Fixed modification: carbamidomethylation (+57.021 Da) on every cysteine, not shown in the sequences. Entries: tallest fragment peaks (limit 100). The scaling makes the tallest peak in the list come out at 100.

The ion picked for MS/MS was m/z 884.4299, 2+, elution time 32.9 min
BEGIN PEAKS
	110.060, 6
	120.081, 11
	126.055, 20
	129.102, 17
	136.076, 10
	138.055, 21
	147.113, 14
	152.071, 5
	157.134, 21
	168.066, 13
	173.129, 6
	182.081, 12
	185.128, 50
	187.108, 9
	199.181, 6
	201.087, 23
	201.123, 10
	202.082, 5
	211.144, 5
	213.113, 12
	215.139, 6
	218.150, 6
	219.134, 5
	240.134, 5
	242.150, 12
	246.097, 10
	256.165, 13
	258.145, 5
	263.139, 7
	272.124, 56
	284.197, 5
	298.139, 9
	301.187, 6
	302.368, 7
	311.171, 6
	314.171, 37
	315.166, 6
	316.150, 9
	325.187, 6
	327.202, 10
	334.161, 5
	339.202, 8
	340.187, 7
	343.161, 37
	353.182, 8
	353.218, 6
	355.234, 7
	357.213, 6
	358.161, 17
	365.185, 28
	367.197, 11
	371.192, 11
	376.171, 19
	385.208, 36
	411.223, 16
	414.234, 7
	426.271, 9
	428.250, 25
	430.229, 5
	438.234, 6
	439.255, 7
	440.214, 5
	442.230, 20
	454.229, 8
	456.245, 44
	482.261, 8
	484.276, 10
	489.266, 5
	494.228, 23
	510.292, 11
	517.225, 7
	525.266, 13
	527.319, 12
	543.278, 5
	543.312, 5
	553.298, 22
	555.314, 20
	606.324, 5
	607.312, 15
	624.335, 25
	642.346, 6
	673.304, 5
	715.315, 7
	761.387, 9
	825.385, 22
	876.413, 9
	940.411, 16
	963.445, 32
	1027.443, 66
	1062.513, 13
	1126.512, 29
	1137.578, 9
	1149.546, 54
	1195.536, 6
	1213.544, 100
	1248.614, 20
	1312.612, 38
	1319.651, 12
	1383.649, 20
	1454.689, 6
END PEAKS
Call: LAEAAVSVSDSMLEM[Oxidation]AK (0.99)
Error: +1.2 ppm | Cleavages seen: 14 of 16 | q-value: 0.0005 | Neutral mass: 1766.845 Da | Order not fixed by the main ion series: L1-A2, S11-M12
Peak identities: y1+ (147.113), y2+ (218.150), y3+ (365.185), y4+ (494.228), y5+ (607.312), y7+ (825.385), y8+ (940.411), y9+ (1027.443), y10+ (1126.512), y11+ (1213.544), y12+ (1312.612), y13+ (1383.649), y14+ (1454.689), b2+ (185.128), b3+ (314.171), b4+ (385.208), b5+ (456.245), b6+ (555.314), b7+ (642.346), y1-H2O+ (129.102), y2-NH3+ (201.123), y3-CH4SO+ (301.187), y4-CH4SO+ (430.229), y5-CH4SO+ (543.312), y7-CH4SO+ (761.387), y8-CH4SO+ (876.413), y9-CH4SO+ (963.445), y10-CH4SO+ (1062.513), y11-CH4SO+ (1149.546), y11-H2O+ (1195.536), y12-CH4SO+ (1248.614), y13-CH4SO+ (1319.651), b4-H2O+ (367.197), b5-H2O+ (438.234), b7-H2O+ (624.335), a2+ (157.134), a4+ (357.213), a5+ (428.250), a6+ (527.319), internal-VS (187.108), internal-AE (201.087), internal-AVS-H2O (240.134), internal-AAV (242.150), internal-AVS (258.145), internal-AEA (272.124), internal-AEAA (343.161), internal-EAAV (371.192)

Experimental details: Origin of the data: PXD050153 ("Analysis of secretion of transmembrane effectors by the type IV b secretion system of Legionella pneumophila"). The sample is from Legionella pneumophila. The sample was digested using trypsin. Measured on Q Exactive (HCD).